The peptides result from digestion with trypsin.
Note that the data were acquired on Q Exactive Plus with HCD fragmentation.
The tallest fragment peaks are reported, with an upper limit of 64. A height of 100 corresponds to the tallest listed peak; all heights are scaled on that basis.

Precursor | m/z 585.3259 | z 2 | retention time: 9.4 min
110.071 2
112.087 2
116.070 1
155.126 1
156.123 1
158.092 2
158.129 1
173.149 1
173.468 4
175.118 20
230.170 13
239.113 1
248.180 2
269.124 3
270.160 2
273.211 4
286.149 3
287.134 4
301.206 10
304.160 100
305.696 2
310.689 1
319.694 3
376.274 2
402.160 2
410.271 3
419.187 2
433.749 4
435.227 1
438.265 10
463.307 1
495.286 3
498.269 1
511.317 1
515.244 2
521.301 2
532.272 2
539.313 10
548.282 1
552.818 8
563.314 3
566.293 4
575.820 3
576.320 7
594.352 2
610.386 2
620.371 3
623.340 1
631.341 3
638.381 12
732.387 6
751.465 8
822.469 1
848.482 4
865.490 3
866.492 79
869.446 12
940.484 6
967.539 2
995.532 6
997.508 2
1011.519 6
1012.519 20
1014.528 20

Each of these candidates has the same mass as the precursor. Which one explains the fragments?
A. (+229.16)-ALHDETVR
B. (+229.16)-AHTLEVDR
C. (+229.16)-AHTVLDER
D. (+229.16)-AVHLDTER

C fits best.

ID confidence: 99%
Marked peaks:
y2: 304.16
b6: 866.49
y1: 175.12
intact tag: 230.17
b4: 638.38
y7: 869.45
b1: 301.21
b3: 539.31
b2: 438.27
b5: 751.47
parent-H2O²⁺: 576.32
y6: 732.39
b7: 995.53
a1: 273.21
y2-NH3: 287.13
b6-H2O: 848.48
b6²⁺: 433.75
b4-H2O: 620.37
y2-H2O: 286.15
a2: 410.27
y5: 631.34
b4²⁺: 319.69
a4: 610.39
y3-NH3: 402.16
y1-NH3: 158.09
immonium H: 110.07
b3-H2O: 521.30
y4: 532.27
a7: 967.54
y3: 419.19
immonium R-NH3: 112.09
y4-NH3: 515.24
int HT: 239.11
b7²⁺: 498.27
a3: 511.32
b4-H2O²⁺: 310.69
y7²⁺: 435.23